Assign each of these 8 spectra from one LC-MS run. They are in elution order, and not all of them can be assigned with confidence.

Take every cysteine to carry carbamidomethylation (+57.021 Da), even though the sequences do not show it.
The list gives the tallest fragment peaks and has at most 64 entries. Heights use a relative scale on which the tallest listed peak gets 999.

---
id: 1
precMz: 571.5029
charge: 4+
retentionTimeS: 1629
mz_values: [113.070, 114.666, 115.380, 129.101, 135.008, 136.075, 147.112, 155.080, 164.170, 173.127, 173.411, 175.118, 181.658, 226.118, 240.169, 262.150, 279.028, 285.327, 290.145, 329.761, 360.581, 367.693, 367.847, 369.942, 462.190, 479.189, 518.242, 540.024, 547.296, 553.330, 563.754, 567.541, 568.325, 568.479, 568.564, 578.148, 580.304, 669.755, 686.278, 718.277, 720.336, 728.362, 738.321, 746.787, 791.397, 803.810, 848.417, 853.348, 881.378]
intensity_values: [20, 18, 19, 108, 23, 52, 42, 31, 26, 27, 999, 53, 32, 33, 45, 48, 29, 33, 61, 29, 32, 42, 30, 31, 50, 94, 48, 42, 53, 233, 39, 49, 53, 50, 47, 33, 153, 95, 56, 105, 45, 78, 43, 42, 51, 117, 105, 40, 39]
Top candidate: APK[Methyl]PDGPGGGPGGSHM[Oxidation]GGNYGDDR
Match probability: 30%
Runners-up: other (prob. 70%)
Precursor neutral mass: 2281.982 Da
Peak identities: [(136.075, "imm(Y)"), (175.118, "y1"), (262.150, "b5++"), (290.145, "y2"), (367.693, "b8++"), (462.190, "y4"), (479.189, "y14+++"), (568.564, "y18+++"), (580.304, "b6"), (669.755, "y13++"), (686.278, "y14-CH4SO++"), (718.277, "y14++"), (746.787, "y15++"), (791.397, "b9"), (803.810, "y17++"), (848.417, "b10"), (853.348, "y8")]

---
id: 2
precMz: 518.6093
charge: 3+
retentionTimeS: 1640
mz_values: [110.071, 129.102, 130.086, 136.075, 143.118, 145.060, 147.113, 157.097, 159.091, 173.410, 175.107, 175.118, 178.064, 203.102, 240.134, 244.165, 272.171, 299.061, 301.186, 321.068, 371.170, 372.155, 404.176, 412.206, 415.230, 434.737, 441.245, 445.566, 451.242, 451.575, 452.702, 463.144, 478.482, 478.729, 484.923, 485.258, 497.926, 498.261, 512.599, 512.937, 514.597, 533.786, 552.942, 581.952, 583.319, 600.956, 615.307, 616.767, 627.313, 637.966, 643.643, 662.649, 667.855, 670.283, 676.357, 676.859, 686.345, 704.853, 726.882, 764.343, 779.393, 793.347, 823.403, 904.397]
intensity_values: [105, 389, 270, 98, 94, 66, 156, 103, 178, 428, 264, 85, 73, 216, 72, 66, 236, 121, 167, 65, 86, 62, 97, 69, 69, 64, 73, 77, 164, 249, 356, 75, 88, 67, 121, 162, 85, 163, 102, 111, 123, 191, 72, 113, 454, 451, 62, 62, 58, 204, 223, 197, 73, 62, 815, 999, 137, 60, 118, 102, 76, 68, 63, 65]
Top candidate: TTWVTK[Methyl]HAAENPGK
Match probability: 90%
Modified residues: methylation on K6 | Formula: C69H108N20O21 | Theoretical neutral mass: 1552.7998 Da | Precursor error: +4.0 ppm | Protein's organism: Homo sapiens | Precursor neutral mass: 1552.806 Da
Peak identities: [(110.071, "imm(H)"), (129.102, "y1-H2O"), (130.086, "y1-NH3"), (147.113, "y1"), (159.091, "imm(W)"), (175.107, "a2"), (203.102, "b2"), (301.186, "y3"), (371.170, "b3-H2O"), (412.206, "y8++"), (415.230, "y4"), (434.737, "b7++"), (451.242, "y12+++"), (451.575, "y12+++ isotope"), (484.923, "y13+++"), (485.258, "y13+++ isotope"), (512.599, "precursor-H2O+++"), (512.937, "precursor-H2O+++ isotope"), (533.786, "y10++"), (583.319, "y11++"), (615.307, "y6"), (627.313, "b11++"), (676.357, "y12++"), (676.859, "y12++ isotope"), (686.345, "y7"), (726.882, "y13++"), (823.403, "y8")]

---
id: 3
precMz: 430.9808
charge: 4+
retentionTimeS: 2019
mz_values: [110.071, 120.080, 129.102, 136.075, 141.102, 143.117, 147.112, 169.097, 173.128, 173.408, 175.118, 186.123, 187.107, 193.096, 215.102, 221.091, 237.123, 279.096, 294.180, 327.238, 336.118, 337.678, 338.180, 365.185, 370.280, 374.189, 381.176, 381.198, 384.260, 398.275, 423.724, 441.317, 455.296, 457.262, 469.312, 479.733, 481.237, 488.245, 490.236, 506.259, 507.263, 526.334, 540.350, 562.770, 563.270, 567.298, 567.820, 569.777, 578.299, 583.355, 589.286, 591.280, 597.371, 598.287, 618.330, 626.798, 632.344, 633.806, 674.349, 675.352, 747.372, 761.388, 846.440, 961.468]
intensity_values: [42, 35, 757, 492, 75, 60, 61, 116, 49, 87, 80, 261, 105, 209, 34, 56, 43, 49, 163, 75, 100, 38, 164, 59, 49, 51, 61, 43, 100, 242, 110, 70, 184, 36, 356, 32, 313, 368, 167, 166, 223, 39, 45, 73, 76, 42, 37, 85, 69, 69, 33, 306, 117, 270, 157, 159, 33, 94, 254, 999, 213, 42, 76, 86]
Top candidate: unassigned
Precursor neutral mass: 1719.894 Da

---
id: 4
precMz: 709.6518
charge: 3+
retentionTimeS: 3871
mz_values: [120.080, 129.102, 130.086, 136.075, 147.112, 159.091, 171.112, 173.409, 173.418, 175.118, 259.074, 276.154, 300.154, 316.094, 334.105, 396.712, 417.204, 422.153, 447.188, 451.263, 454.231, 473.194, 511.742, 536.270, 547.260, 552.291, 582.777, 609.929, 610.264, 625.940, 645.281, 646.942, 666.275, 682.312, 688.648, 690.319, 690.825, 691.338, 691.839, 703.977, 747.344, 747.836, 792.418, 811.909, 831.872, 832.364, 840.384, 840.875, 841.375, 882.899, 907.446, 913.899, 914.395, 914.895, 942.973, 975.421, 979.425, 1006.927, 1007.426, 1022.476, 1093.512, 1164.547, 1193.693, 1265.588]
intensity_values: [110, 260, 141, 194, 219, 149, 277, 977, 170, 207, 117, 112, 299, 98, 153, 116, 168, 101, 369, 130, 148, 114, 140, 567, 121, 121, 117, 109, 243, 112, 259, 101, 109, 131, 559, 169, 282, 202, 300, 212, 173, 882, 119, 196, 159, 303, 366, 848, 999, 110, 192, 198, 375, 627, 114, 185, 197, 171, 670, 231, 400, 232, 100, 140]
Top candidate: LGEM[Oxidation]WN[Deamidated]NTAADDKQPYEK
Match probability: 70%
Runners-up: LGEM[Oxidation]WNN[Deamidated]TAADDKQPYEK (prob. 30%)
Protein's organism: Homo sapiens | Precursor neutral mass: 2125.934 Da
Peak identities (top candidate): [(129.102, "y1-H2O"), (130.086, "y1-NH3"), (136.075, "imm(Y)"), (147.112, "y1"), (159.091, "imm(W)"), (171.112, "b2"), (276.154, "y2"), (300.154, "b3"), (316.094, "internal GEM[Oxidation]-H2O"), (334.105, "internal GEM[Oxidation]"), (396.712, "y6++"), (447.188, "b4"), (454.231, "y7++"), (511.742, "y8++"), (536.270, "y4"), (547.260, "y9++"), (582.777, "y10++"), (609.929, "y15+++"), (690.319, "y12++"), (690.825, "y12++ isotope"), (703.977, "precursor-NH3+++"), (747.836, "y13++"), (792.418, "y6"), (831.872, "y14-H2O++"), (832.364, "y14-NH3++"), (840.875, "y14++"), (841.375, "y14++ isotope"), (907.446, "y7"), (914.395, "y15++"), (914.895, "y15++ isotope"), (975.421, "y17-CH4SO++"), (1007.426, "y17++"), (1022.476, "y8"), (1093.512, "y9"), (1164.547, "y10"), (1265.588, "y11")]

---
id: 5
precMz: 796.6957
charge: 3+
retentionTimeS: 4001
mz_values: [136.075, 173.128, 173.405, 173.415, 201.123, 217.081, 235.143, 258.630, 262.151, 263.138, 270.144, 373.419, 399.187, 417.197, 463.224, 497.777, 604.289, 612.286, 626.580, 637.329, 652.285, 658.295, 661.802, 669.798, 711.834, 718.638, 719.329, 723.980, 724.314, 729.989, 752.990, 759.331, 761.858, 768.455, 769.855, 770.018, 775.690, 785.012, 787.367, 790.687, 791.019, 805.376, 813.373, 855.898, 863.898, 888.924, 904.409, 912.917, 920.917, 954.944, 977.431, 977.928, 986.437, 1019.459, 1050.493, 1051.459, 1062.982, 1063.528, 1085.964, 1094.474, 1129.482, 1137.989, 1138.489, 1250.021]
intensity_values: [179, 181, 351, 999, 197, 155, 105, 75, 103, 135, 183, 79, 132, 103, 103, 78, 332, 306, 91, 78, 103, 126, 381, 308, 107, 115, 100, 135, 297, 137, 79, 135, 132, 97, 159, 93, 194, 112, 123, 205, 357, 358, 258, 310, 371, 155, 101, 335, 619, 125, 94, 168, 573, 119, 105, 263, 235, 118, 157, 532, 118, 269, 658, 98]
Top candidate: LSSEMNTSTVN[Deamidated]SAREELM[Oxidation]ESR
Match probability: 90%
Modified residues: deamidation on N11 and oxidation on M18 | Formula: C93H158N28O41S2 | Theoretical neutral mass: 2387.0581 Da | Precursor error: +3.0 ppm | Protein's organism: Homo sapiens | Precursor neutral mass: 2387.065 Da
Peak identities: [(173.128, "a2"), (201.123, "b2"), (217.081, "internal SE"), (262.151, "y2"), (270.144, "b3-H2O"), (399.187, "b4-H2O"), (417.197, "b4"), (612.286, "y10++"), (669.798, "y11++"), (719.329, "y12++"), (729.989, "y19+++"), (769.855, "y13++"), (790.687, "precursor-H2O+++"), (791.019, "precursor-NH3+++"), (813.373, "y14++"), (863.898, "y15++"), (888.924, "y16-CH4SO++"), (920.917, "y16++"), (977.431, "y17-H2O++"), (977.928, "y17-NH3++"), (986.437, "y17++"), (1085.964, "y19-NH3++"), (1094.474, "y19++"), (1129.482, "y20-NH3++"), (1137.989, "y20++"), (1138.489, "y20++ isotope")]

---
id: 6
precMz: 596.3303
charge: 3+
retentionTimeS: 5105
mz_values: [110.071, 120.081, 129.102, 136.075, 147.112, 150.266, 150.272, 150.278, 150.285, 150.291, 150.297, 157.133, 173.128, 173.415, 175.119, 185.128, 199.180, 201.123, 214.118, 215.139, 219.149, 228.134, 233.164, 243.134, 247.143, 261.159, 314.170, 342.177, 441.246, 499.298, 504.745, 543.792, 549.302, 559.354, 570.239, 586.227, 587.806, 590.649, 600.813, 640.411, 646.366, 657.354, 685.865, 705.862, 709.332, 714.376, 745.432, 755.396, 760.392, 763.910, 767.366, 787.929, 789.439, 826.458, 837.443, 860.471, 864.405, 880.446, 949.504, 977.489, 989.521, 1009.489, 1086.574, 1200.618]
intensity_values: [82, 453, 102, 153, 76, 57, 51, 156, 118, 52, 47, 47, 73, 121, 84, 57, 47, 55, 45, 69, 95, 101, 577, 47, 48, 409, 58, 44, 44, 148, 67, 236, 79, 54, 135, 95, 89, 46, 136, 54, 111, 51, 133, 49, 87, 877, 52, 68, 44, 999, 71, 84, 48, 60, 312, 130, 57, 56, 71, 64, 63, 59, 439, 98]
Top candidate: IFVGGLNPEATEEK[Methyl]IR
Match probability: 75%
Runners-up: IFVGGLNPEATEE[Methyl]KIR (prob. 10%); other (prob. 15%)
Precursor neutral mass: 1785.969 Da
Peak identities (top candidate): [(120.081, "imm(F)"), (175.119, "y1"), (214.118, "internal VGG"), (219.149, "internal FV-CO"), (228.134, "internal LN"), (233.164, "a2"), (247.143, "internal FV"), (261.159, "b2"), (342.177, "internal GGLN"), (543.792, "y9++"), (559.354, "y4"), (590.649, "precursor-NH3+++"), (600.813, "y10++"), (657.354, "y11++"), (685.865, "y12++"), (705.862, "y13-NH3++"), (714.376, "y13++"), (755.396, "y14-NH3++"), (763.910, "y14++"), (789.439, "y6"), (837.443, "y15++"), (989.521, "y8"), (1086.574, "y9"), (1200.618, "y10")]

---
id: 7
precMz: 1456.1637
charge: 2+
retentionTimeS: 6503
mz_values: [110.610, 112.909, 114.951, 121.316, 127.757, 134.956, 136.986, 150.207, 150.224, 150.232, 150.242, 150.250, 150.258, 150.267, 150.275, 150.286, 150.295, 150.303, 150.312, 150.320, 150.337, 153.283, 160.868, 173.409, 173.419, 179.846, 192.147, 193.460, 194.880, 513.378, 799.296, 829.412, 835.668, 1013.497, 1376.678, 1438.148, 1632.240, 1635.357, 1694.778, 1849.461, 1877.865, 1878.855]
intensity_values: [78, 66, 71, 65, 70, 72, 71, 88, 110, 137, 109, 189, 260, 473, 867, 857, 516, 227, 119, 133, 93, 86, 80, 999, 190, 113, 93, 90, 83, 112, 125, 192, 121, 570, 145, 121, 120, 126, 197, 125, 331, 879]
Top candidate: TISIDENMEPSPTGDFYPSPSSPAAGSR selected as M+1
Match probability: 60%
Runners-up: other (prob. 40%)
Precursor neutral mass: 2910.313 Da (M+1 peak)
Peak identities: [(829.412, "y9"), (1013.497, "y11"), (1877.865, "y19"), (1878.855, "y19 isotope")]

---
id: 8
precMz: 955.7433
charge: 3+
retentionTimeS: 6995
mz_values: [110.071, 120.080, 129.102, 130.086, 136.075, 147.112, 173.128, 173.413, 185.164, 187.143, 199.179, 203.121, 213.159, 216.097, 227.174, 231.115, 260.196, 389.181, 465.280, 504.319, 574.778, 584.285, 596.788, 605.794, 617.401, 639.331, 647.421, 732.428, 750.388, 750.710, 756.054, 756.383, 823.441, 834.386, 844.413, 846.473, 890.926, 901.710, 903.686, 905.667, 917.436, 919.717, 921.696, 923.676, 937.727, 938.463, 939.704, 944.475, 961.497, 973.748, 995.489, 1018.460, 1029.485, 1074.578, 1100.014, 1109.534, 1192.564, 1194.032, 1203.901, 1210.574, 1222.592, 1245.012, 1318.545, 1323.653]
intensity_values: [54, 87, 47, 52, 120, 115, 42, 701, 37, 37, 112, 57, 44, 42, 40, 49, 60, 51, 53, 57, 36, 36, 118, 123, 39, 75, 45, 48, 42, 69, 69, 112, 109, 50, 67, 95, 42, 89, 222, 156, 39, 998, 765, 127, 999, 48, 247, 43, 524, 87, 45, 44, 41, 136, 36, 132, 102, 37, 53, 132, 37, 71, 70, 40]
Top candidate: YDGESDKEQFDDDQKVCCGFFFK selected as M+1
Match probability: 45%
Runners-up: other (prob. 55%)
Precursor neutral mass: 2864.208 Da (M+1 peak)
Peak identities: [(120.080, "imm(F)"), (129.102, "y1-H2O"), (130.086, "y1-NH3"), (136.075, "imm(Y)"), (147.112, "y1"), (596.788, "y9++"), (1192.564, "y9")]

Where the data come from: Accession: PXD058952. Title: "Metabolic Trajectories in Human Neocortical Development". The sample originates from Homo sapiens. The study maps metabolic rewiring during human neocortical development, following neocortex-derived neuroepithelial stem cells as they differentiate into neurons over four months with quantitative proteomics. Findings were checked in cerebro-cortical organoids and in a microdissected human neocortical specimen. Proteolysis: trypsin. Spectra were acquired by HCD fragmentation; the instrument was Orbitrap Fusion.